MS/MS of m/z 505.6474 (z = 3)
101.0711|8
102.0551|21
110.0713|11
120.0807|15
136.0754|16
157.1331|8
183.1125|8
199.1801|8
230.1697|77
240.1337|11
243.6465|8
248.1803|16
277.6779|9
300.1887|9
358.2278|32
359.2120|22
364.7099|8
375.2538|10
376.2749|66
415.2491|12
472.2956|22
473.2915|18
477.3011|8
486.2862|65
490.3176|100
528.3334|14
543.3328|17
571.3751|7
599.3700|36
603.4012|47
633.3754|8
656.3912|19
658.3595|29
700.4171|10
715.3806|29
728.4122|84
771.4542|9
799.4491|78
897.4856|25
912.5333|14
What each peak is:
- y2, 490.3176
- b4, 728.4122
- b5, 799.4491
- tag ion, 230.1697
- y1, 376.2749
- b2, 486.2862
- y3, 603.4012
- b3, 599.3700
- b1, 358.2278
- immonium E, 102.0551
- y2-17, 473.2915
- b6, 912.5333
- a4, 700.4171
- a5, 771.4542
- immonium Q, 101.0711
- a3, 571.3751
Proposed sequence: (tmt)-QQLEALLNK(tmt) (0.99)
Matched intensity: 66% | Bonds covered: 8 of 8 | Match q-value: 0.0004 | Protein: N-alpha-acetyltransferase 38, NatC auxiliary subunit (Naa38, Q9D2U5) | Residues: 43-51 | Taxon: Mus musculus | Measured neutral mass: 1513.920 Da

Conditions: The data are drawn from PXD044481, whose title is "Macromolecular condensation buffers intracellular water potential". The sample was taken from Mus musculus. Conditions of this sample: material: primary lung fibroblasts; tmt channels: control, hypoosmotic, hyperosmotic, low temperature, high temperature (duplicates) mixed in one run. Enzymatic digestion was performed using trypsin. For these measurements the instrument was Q Exactive and fragmentation was done by HCD.